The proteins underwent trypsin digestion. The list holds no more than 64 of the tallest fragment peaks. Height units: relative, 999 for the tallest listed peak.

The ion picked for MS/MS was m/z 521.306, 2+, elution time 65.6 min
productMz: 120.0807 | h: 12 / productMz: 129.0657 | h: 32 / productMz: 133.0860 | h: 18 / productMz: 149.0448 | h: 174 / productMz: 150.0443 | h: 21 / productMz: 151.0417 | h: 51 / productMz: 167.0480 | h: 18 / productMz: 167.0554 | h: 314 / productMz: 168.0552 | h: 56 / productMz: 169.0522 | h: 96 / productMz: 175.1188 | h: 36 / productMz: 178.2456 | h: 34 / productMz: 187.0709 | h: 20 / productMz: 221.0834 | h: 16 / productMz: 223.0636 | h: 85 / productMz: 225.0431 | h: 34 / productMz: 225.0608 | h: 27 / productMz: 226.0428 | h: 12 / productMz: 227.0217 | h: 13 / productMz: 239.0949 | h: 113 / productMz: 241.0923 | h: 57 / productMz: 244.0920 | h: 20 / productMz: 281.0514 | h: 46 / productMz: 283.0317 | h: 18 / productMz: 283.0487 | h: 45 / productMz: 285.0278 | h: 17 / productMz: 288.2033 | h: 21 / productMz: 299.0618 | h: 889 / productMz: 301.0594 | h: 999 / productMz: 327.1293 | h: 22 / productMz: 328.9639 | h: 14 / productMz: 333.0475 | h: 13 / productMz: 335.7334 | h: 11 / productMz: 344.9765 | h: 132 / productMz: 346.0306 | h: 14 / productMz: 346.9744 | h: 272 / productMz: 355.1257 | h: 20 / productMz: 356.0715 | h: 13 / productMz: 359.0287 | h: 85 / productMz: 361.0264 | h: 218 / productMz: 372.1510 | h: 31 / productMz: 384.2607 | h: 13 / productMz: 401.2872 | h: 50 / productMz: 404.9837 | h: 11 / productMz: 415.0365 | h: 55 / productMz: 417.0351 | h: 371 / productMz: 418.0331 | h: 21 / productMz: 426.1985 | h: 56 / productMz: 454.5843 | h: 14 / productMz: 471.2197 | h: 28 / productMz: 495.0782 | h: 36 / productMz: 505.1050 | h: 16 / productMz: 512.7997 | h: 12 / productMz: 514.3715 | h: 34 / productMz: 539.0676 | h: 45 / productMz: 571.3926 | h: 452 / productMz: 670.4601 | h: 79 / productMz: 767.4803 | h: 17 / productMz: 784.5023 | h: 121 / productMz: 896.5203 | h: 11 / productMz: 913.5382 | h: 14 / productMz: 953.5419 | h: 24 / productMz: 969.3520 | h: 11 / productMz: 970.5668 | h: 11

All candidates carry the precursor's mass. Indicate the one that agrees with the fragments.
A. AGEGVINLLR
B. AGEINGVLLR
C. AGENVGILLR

C
Matching the b and y ions to the spectrum gives 7 for A, 7 for B and 13 for C.

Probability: 99%
Ion assignments: 129.0657 -> b2 | 175.1188 -> y1 | 288.2033 -> y2 | 335.7334 -> y6^2 | 355.1257 -> b4-17 | 372.1510 -> b4 | 384.2607 -> y3-17 | 401.2872 -> y3 | 471.2197 -> b5 | 514.3715 -> y4 | 571.3926 -> y5 | 670.4601 -> y6 | 767.4803 -> y7-17 | 784.5023 -> y7 | 896.5203 -> y8-17 | 913.5382 -> y8 | 953.5419 -> y9-17 | 970.5668 -> y9